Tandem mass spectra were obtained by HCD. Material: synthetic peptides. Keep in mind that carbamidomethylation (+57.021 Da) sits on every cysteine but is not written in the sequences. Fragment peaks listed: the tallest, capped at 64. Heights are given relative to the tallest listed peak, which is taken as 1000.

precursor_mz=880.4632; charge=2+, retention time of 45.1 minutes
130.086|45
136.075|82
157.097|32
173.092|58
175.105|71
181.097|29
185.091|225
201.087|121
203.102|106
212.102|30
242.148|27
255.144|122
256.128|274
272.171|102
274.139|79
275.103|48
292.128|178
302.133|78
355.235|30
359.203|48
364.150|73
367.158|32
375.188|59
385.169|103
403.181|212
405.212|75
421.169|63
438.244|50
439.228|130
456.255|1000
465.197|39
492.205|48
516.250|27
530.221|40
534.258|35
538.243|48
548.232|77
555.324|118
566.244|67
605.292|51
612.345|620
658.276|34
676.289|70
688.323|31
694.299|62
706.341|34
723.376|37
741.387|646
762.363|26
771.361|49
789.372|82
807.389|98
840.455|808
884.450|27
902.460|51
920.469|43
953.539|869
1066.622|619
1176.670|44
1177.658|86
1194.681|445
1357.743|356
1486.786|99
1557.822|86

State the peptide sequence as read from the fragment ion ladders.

For precursor m/z 880.4632 and charge 2+: neutral mass 1758.912 Da.

y ions read from the C-terminal end; the starting point is water plus a proton (19.018):
y2 272.171: +253.153 = a gap, perhaps P + R
y3 359.203: +87.032 = S
y4 456.255: +97.052 = P
y5 555.324: +99.069 = V
y6 612.345: +57.021 = G
y7 741.387: +129.042 = E
y8 840.455: +99.068 = V
y9 953.539: +113.084 = L/I
y10 1066.622: +113.083 = L/I
y11 1194.681: +128.059 = Q
y12 1357.743: +163.062 = Y
y13 1486.786: +129.043 = E
y14 1557.822: +71.036 = A
The last y ion falls 202.10 short of MH+, which corresponds to a gap, perhaps A + M, or T + T

The b ladder begins at 1.007 (a proton) and is read from the N-terminus:
b2 203.102: +202.095 = a gap, perhaps A + M, or T + T
b3 274.139: +71.037 = A
b4 403.181: +129.042 = E
b5 566.244: +163.063 = Y
b6 694.299: +128.055 = Q
b7 807.389: +113.090 = L/I
b8 920.469: +113.080 = L/I

What the steps support is (202.095 Da)AEYQLLVEGVPS(253.153 Da); they leave the rest open. I and L are not distinguished.

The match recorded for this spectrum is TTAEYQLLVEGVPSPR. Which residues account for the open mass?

202.095 Da is TT, whose residues add up to 202.095.
253.153 Da is PR, whose residues add up to 253.154.
Its calculated mass is 1758.915 Da, and the precursor gives 1758.912.

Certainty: 99%
Fragment annotation: y4+ = 456.255; y9+ = 953.539; y8+ = 840.455; y7+ = 741.387; y6+ = 612.345; y10+ = 1066.622; y11+ = 1194.681; y12+ = 1357.743; b3-H2O+ = 256.128; b2-H2O+ = 185.091; b4+ = 403.181; int. YQ = 292.128; y4-NH3+ = 439.228; y2-NH3+ = 255.144; int. AE = 201.087; y5+ = 555.324; b2+ = 203.102; b4-H2O+ = 385.169; y2+ = 272.171; y13+ = 1486.786; b7+ = 807.389; y11-NH3+ = 1177.658; y14+ = 1557.822; b7-H2O+ = 789.372; immonium Y = 136.075; b3+ = 274.139; int. TAE = 302.133; b5-H2O+ = 548.232; int. YQL = 405.212; int. AEY = 364.150; a2+ = 175.105; b6-H2O+ = 676.289; b5+ = 566.244; int. EYQ = 421.169; b6+ = 694.299; a4+ = 375.188; int. TA = 173.092; b8-H2O+ = 902.460; y4-H2O+ = 438.244; int. AEYQ = 492.205; y3+ = 359.203; y11-H2O+ = 1176.670; b8+ = 920.469; int. TAEY = 465.197; y7-H2O+ = 723.376; int. EYQL = 534.258; int. GV = 157.097; int. QLL = 355.235; int. QL = 242.148